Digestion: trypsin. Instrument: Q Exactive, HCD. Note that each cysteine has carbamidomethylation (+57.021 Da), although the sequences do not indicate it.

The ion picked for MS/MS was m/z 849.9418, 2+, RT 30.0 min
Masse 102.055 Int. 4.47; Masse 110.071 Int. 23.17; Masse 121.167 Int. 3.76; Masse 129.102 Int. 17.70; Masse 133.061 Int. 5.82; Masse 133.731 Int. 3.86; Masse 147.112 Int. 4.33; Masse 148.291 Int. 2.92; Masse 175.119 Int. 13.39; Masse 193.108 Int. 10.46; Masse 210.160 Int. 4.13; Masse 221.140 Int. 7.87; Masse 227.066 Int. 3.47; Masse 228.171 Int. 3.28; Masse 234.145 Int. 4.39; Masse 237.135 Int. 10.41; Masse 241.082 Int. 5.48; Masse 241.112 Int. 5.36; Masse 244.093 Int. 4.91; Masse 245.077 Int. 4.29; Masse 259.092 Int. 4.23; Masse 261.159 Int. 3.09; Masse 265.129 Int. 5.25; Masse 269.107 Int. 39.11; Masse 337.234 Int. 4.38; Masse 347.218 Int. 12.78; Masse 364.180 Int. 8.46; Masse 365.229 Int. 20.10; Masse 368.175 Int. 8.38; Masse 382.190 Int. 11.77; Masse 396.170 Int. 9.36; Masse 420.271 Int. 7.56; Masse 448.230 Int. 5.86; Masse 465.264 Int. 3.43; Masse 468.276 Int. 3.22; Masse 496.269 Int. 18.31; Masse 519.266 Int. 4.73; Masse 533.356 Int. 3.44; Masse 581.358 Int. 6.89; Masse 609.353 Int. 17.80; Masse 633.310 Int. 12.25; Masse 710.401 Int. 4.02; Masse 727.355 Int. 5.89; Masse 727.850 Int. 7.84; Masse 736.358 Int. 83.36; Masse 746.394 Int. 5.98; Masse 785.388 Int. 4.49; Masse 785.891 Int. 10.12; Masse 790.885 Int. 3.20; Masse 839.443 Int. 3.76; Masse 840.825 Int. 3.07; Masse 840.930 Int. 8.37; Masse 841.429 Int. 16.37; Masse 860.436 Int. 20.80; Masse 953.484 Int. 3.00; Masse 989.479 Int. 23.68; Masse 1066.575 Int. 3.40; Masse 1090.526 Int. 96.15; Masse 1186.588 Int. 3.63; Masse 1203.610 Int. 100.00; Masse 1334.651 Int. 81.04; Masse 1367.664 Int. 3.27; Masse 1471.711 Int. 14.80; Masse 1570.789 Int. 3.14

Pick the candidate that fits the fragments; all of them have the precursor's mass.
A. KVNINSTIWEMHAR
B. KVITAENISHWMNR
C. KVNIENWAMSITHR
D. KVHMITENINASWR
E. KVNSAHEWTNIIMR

The answer is D. Matched b and y ion counts: 7 for A, 6 for B, 6 for C, 22 for D and 6 for E.

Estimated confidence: 99%
Fragment ions: y1 at 175.119; y3 at 448.230; y4 at 519.266; y5 at 633.310; y6 at 746.394; y7 at 860.436; y8 at 989.479; y9 at 1090.526; y10 at 1203.610; y11 at 1334.651; y12 at 1471.711; y12^2 at 736.358; y13 at 1570.789; y13^2 at 785.891; b2 at 228.171; b3 at 365.229; b4 at 496.269; b5 at 609.353; b6 at 710.401; b7 at 839.443; b8 at 953.484; b9 at 1066.575; y10-NH3 at 1186.588; y12-H2O^2 at 727.355; y12-NH3^2 at 727.850; b2-H2O at 210.160; b3-H2O at 347.218; a3 at 337.234; a4 at 468.276; a5 at 581.358; precursor-H2O^2 at 840.930; precursor-NH3^2 at 841.429; int VH at 237.135; int HM-CO at 241.112; int EN at 244.093; int HM at 269.107; int VHM at 368.175; int HMI at 382.190; immonium E at 102.055; immonium H at 110.071